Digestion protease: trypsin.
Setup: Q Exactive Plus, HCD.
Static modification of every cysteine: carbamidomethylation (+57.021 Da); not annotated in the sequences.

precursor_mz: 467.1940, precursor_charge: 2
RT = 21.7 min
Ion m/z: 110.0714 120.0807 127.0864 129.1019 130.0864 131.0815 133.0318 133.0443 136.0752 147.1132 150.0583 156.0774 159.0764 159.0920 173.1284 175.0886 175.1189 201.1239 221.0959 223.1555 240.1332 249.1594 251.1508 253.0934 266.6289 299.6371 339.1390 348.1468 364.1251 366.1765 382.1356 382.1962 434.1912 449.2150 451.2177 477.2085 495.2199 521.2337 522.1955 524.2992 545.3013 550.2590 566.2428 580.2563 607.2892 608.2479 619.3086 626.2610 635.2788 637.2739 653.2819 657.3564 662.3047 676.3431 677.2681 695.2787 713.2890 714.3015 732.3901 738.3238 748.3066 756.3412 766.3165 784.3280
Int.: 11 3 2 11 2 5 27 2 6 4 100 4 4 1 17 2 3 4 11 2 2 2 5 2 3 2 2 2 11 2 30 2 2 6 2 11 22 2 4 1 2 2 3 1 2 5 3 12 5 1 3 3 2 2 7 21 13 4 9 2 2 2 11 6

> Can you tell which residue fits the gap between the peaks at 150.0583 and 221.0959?
Between the peaks lies a gap of 71.0376, matching alanine (A), for which the residue mass is 71.0371.

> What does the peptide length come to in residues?
It contains 8 residues.

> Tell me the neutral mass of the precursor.
932.373 Da, which is the difference m/z − 1.00728 multiplied by 2.

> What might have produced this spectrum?
EDHLMSAM
Estimated confidence: 0.98

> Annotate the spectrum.
110.0714 (imm. H) | 131.0815 (internal SA-CO) | 150.0583 (y1) | 159.0764 (internal SA) | 221.0959 (y2) | 223.1555 (internal HL-CO) | 251.1508 (internal HL) | 253.0934 (internal DH) | 348.1468 (b6-H2O 2+) | 364.1251 (b3-H2O) | 366.1765 (internal DHL) | 382.1356 (b3) | 477.2085 (b4-H2O) | 495.2199 (b4) | 608.2479 (b5-H2O) | 626.2610 (b5) | 695.2787 (b6-H2O) | 713.2890 (b6) | 766.3165 (b7-H2O) | 784.3280 (b7)

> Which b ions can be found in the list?
b3, b4, b5, b6 and b7.

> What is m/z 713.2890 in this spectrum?
m/z 713.2890 is b6: the first 6 residues (EDHLMS), charge 1+.

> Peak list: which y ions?
y1 and y2.

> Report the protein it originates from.
Polyhomeotic-like protein 2 (PHC2, Q8IXK0), residues 831 to 838; number of other genes with the same peptide: 1.